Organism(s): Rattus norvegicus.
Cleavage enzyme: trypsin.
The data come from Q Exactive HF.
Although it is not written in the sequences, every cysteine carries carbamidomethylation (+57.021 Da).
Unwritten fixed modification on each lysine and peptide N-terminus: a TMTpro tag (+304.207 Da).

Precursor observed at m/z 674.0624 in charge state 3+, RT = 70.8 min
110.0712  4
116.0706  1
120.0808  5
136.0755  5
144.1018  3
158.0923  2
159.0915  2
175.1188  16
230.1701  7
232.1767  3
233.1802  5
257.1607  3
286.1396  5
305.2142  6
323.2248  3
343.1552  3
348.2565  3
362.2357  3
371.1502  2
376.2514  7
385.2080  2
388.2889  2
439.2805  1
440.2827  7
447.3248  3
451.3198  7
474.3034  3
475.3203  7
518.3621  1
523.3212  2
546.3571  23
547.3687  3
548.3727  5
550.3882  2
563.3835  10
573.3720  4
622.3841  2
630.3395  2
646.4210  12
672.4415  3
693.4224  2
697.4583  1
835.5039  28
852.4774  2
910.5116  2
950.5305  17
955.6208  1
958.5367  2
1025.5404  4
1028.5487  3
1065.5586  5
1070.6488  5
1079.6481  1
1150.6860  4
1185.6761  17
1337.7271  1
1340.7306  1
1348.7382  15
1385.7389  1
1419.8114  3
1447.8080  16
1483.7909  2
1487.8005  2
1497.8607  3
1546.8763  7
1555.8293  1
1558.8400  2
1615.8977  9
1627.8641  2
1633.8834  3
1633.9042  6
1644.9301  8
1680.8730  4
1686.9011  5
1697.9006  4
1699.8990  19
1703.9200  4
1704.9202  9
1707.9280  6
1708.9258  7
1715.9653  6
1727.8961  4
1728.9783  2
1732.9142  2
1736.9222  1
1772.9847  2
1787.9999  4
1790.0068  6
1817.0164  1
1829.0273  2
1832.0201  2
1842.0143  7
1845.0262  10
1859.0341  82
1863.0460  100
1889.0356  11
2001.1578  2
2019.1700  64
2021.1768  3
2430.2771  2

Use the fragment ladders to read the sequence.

The 3+ precursor at m/z 674.0624 corresponds to a neutral mass of 2019.165 Da.

y ladder, starting at 19.018 for water plus a proton, read from the C-terminus:
y1 175.1188: +156.1010 = R
y? 474.3034: +299.1846 = a gap that this step does not resolve
y? 573.3720: +99.0686 = V
y? 672.4415: +99.0695 = V
y? 835.5039: +163.0624 = Y
y? 950.5305: +115.0266 = D
y? 1065.5586: +115.0281 = D
y? 1497.8607: +432.3021 = K(+304.21)
y? 1644.9301: +147.0694 = F
Final y -> MH+: 375.24 = A with the terminal +304.21

Stepping through the b ions from the N-terminus, beginning from a proton (1.007):
b1 376.2514: +375.2441 = A with the terminal +304.21
b2 523.3212: +147.0698 = F
b3 955.6208: +432.2996 = K(+304.21)
b4 1070.6488: +115.0280 = D
b5 1185.6761: +115.0273 = D
b6 1348.7382: +163.0621 = Y
b7 1447.8080: +99.0698 = V
b8 1546.8763: +99.0683 = V
b9 1633.9042: +87.0279 = S
Last b ion to MH+ minus water: 368.26 = a gap that this step does not resolve

The complement of y 175.1188 lies 212.16 from b 1633.9042: a gap that could be L/I + V

Combined: AFKDDYVVS<gap 212.16>R. These steps give only the mass of each gap.

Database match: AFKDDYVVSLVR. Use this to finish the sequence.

LV weighs 212.152, for the gap of 212.16.
Calculated mass 2019.165 Da; observed 2019.165 Da.

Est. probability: 99%
Ion assignments:
120.0808 → imm(F)
136.0755 → imm(Y)
158.0923 → y1-NH3
175.1188 → y1
257.1607 → y2-NH3
305.2142 → intact tag
348.2565 → a1
376.2514 → b1
474.3034 → y4
523.3212 → b2
573.3720 → y5
672.4415 → y6
835.5039 → y7
950.5305 → y8
955.6208 → b3
1065.5586 → y9
1070.6488 → b4
1185.6761 → b5
1348.7382 → b6
1419.8114 → a7
1447.8080 → b7
1497.8607 → y10
1546.8763 → b8
1615.8977 → b9-H2O
1633.9042 → b9
1644.9301 → y11
1728.9783 → b10-H2O
1829.0273 → b11-NH3